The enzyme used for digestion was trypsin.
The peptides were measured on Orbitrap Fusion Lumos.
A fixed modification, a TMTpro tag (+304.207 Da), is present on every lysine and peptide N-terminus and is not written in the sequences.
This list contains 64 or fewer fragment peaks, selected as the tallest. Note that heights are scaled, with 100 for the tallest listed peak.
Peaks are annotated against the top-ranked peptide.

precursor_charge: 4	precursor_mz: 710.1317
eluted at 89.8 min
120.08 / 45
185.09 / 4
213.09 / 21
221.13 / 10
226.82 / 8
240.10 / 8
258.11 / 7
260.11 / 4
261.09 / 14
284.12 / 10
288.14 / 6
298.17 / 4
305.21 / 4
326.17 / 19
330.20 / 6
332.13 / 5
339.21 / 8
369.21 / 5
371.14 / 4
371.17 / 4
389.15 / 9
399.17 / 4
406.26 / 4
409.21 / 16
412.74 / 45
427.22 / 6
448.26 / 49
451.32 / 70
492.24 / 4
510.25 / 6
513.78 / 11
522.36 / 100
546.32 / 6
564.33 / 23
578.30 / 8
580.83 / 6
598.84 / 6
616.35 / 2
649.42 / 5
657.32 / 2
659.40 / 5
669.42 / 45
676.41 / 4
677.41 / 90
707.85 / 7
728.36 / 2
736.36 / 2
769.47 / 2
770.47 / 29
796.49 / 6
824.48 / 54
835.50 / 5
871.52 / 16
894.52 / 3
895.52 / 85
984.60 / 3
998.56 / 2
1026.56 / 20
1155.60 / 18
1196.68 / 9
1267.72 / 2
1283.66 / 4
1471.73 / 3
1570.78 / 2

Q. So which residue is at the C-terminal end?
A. The residue is lysine (K).

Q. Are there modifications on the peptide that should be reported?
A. No, none.

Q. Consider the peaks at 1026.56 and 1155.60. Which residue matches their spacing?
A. The separation is 129.04, consistent with glutamate (E) at residue mass 129.04.

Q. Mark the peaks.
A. 451.32 -> y1 +K, 522.36 -> y2 +A, 669.42 -> y3 +F, 770.47 -> y4 +T, 871.52 -> y5 +T, 984.60 -> y6 +L, 1196.68 -> y8 +PD, 598.84 -> y8 2+, 1267.72 -> y9 +A, 406.26 -> b1 +T, 564.33 -> b3 +GT, 677.41 -> b4 +L, 824.48 -> b5 +F, 895.52 -> b6 +A, 1026.56 -> b7 +M, 1155.60 -> b8 +E, 1283.66 -> b9 +Q, 1471.73 -> b11 +MG, 1570.78 -> b12 +V, 546.32 -> b3-H2O, 659.40 -> b4-H2O, 649.42 -> a4, 796.49 -> a5, 998.56 -> a7, 185.09 -> int(PD-CO), 213.09 -> int(PD), 240.10 -> int(EQ-H2O), 258.11 -> int(EQ), 260.11 -> int(QM), 261.09 -> int(ME), 284.12 -> int(APD), 288.14 -> int(MGV), 326.17 -> int(PDL), 332.13 -> int(AME), 371.14 -> int(MEQ-H2O), 389.15 -> int(MEQ), 427.22 -> int(PDLT), 120.08 -> F immonium, 305.21 -> whole tag

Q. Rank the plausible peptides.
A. TGTLFAMEQMGVAPDLTTFAK, 0.99

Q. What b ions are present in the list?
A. b1, b3, b4, b5, b6, b7, b8, b9, b11 and b12.